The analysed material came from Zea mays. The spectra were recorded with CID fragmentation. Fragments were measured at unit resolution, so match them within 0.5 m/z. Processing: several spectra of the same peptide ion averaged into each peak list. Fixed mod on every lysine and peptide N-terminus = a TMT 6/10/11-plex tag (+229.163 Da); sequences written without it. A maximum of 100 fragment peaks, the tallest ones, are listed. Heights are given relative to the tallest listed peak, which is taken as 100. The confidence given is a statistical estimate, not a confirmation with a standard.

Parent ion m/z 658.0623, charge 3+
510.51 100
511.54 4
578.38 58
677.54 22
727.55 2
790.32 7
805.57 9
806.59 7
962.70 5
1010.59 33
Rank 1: KFLDGIYVSDK
Chance of being right: 0.90
PTMs: only the fixed ones | Elemental formula: C84[13C]12H153N16[15N]3O24 | Monoisotopic mass: 1971.1649 Da | Bonds covered: 4 of 10 | Stretches of unproven order: K1-D4, I6-Y7, S9-K11
Identified fragments: b5^2+ 510.51, y3 578.38, y4 677.54, b4 962.70, y7 1010.59